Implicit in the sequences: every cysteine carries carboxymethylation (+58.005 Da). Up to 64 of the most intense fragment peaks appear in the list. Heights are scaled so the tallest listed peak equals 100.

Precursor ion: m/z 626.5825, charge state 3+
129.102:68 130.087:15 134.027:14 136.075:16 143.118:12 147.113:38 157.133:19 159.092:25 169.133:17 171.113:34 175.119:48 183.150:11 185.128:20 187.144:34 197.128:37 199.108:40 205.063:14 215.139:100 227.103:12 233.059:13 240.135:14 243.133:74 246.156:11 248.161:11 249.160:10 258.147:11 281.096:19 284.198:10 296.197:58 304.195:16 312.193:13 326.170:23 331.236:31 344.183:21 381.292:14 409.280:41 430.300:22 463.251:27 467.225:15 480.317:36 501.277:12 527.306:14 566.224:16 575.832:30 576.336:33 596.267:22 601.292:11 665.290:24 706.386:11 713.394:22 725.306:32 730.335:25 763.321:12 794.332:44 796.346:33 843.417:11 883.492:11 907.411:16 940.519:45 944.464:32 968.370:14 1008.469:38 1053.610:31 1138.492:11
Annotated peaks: 175.119 [y1 +R]; 467.225 [y3 +YE]; 596.267 [y4 +E]; 725.306 [y5 +E]; 796.346 [y6 +A]; 281.096 [a2]; 136.075 [Y immonium]
Peptide call: FCNKDCPGTAEEYER (0.90)
Modified residues: only the fixed ones
Elemental formula: C77H112N20O31S2
Error: +0.7 ppm
Explained intensity: 11%
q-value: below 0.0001
Observed mass: 1876.726 Da
Order not shown by the fragments: F1-T9, Y13-E14

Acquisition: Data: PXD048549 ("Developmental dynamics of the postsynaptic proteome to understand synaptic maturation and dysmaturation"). Species listed for the study: Callithrix jacchus and Mus musculus. Postsynaptic density purified by differential and sucrose gradient centrifugation; reduction, carboxymethylation, desalting, trypsin digestion; nano-LC C18 250 min gradient on Q Exactive HF-X, positive mode, top-10 data-dependent acquisition, label-free quantification. Peptides were produced with trypsin as the protease. Acquired on Q Exactive HF-X with HCD.